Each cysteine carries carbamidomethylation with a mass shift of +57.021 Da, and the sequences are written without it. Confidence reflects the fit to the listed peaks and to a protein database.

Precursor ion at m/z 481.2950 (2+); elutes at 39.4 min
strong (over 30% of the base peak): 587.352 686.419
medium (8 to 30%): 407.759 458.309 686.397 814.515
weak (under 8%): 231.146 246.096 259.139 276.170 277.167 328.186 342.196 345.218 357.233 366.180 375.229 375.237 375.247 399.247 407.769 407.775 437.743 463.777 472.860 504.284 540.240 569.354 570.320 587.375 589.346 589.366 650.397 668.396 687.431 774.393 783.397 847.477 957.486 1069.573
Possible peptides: {"FKVELLGR": "confident, 99%"}
PTMs: none
Theoretical neutral mass: 960.5757 Da
Mass error: -0.2 ppm
Matched intensity: 70%
Backbone bonds with an ion: 4 of 7
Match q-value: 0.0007
Protein: Small ribosomal subunit protein uS8 (rps8, A0ABY6HVB2)
Organism: Candidatus Lokiarchaeum
Observed mass: 960.575 Da
Fragment assignments: 686.419 y6 | 587.352 y5 | 458.309 y4 | 407.759 y7(2+) | 814.515 y7 | 375.237 b3 | 399.247 y7-17(2+) | 570.320 y5-17 | 357.233 b3-18 | 276.170 b2 | 504.284 b4

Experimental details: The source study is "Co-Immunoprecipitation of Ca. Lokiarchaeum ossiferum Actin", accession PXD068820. Taxonomy: Candidatus Lokiarchaeum ossiferum. Conditions of this sample: material: formaldehyde-crosslinked cell lysate; treatment: anti-Lokiactin antibody pull-down; extract: immunoprecipitation, on-bead digest. Protease for the digest: trypsin. The mass spectrometer used for acquisition was timsTOF HT.